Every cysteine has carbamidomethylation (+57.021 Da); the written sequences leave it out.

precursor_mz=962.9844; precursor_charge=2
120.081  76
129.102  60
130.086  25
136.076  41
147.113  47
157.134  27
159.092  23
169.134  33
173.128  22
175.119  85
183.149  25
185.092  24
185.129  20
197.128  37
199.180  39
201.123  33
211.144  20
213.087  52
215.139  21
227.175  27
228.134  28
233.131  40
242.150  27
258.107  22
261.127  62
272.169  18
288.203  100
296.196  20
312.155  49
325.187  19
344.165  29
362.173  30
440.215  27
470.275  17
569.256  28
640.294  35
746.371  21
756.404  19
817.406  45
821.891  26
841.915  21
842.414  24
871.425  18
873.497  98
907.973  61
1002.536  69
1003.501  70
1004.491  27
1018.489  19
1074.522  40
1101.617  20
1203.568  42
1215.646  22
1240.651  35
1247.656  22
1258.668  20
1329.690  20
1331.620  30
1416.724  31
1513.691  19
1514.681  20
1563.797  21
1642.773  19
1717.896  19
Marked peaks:
immonium F: 120.081
y_1: 175.119
b_2-CH4SO: 197.128
a_2: 233.131
b_2: 261.127
b_3-H2O: 344.165
b_3: 362.173
NVEP internal: 440.215
y_8: 873.497
y_9: 1002.536
y_11: 1215.646
y_12: 1329.690
y_13: 1416.724
y_14: 1563.797
Peptide: M(ox)LTFSNNVEPANGFLVR
Estimated probability: 0.99
Could also be: n/a
Modified residues: oxidation on M1
Chemical formula: C85H133N23O26S
Monoisotopic mass: 1923.9513 Da
Mass error: +1.5 ppm
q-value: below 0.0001
Protein's organism: Homo sapiens
Measured neutral mass: 1923.954 Da
Stretches of unproven order: M1-L2, N7-V8, P10-V16

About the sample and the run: Taxon: Homo sapiens. Experimental condition: strain: SUM159; material: cancer cells; resistance: MZ1-resistant; extract: total proteome. Digested with trypsin. Fragmentation type: HCD.